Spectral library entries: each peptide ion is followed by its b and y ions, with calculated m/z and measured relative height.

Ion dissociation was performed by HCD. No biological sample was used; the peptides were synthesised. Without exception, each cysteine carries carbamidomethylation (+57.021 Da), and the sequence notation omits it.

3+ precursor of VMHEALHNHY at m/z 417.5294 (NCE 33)
182.0812	100	y1
285.6246	17	y4^2
319.1401	81	y2
368.1751	15	b3
409.7025	3	b7^2
433.1830	56	y3
442.2065	7	y7^2
497.2177	14	b4
510.7359	68	y8^2
568.2548	20	b5
570.2419	42	y4
576.2562	19	y9^2
681.3389	9	b6
683.3260	11	y5
754.3631	36	y6
883.4057	37	y7
1020.4646	6	y8

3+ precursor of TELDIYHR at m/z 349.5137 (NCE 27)
156.5926	4	y2^2
175.1190	34	y1
231.0975	20	b2
238.1242	8	y3^2
294.6663	18	y4^2
312.1779	41	y2
352.1797	17	y5^2
408.7218	12	y6^2
459.2086	5	b4
475.2412	100	y3
588.3253	58	y4
703.3522	90	y5
816.4363	4	y6

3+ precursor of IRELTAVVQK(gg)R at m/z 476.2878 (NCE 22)
175.1190	8	y1
273.1613	10	y3^2
307.1870	3	b5^2
322.6956	45	y4^2
342.7056	16	b6^2
372.2298	17	y5^2
392.2398	25	b7^2
407.7483	4	y6^2
417.2568	24	y2
441.7740	12	b8^2
505.8033	4	b9^2
512.3191	3	b4
545.3154	100	y3
613.3668	11	b5
626.8723	5	b10^2
644.3839	84	y4
684.4039	98	b6
743.4523	10	y5
783.4723	88	b7
814.4894	6	y6
882.5407	9	b8

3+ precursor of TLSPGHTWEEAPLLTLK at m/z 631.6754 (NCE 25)
215.1390	31	b2
260.1969	1	y2
302.1711	7	b3
342.7364	6	y6^2
361.2445	2	y3
569.7618	1	b10^2
684.4655	12	y6
719.3904	3	y12^2
747.9012	3	y13^2
755.5026	3	y7
796.4276	28	y14^2
839.9436	100	y15^2
884.5452	3	y8
896.4856	2	y16^2
1013.5878	2	y9
1199.6670	2	y10
1300.7147	2	y11

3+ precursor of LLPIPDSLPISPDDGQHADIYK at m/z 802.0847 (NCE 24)
227.1754	11	b2
310.1761	1	y2
324.2282	11	b3
423.2602	1	y3
437.3122	5	b4
466.2352	2	y8^2
523.7487	2	y9^2
629.7886	3	y11^2
673.3046	2	y12^2
746.3832	1	y6
778.3730	23	y14^2
834.9150	3	y15^2
849.5081	1	b8
878.4310	4	y16^2
931.4632	2	y8
935.9445	3	y17^2
984.4709	100	y18^2
1041.0129	2	y19^2
1089.5393	21	y20^2
1258.5698	4	y11
1345.6019	2	y12
1555.7388	7	y14

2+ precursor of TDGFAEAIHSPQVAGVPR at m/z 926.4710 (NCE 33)
175.1190	5	y1
217.0819	4	b2
272.1717	18	y2
274.1034	11	b3
421.1718	6	b4
428.2616	8	y4
492.2089	5	b5
499.2987	13	y5
524.2883	7	y10^2
598.3671	2	y6
616.3489	2	y12^2
621.2515	5	b6
680.8702	5	y13^2
692.2886	16	b7
716.3888	7	y14^2
805.3727	7	b8
818.4337	15	y16^2
823.4785	69	y8
910.5105	74	y9
942.4316	13	b9
1029.4636	9	b10
1047.5695	100	y10
1160.6534	29	y11
1231.6906	20	y12
1360.7332	9	y13
1431.7703	5	y14

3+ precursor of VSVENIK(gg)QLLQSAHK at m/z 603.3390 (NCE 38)
147.1128	30	y1
187.1077	81	b2
284.1717	66	y2
355.2088	20	y3
415.2187	6	b4
442.2408	61	y4
529.2617	6	b5
570.2994	61	y5
583.8356	26	y9^2
640.3777	19	y10^2
642.3457	10	b6
683.3835	100	y6
697.3992	10	y11^2
761.9205	15	y12^2
796.4676	73	y7
884.4836	7	b7
924.5261	67	y8
1166.6641	58	y9
1279.7480	9	y10
1393.7910	8	y11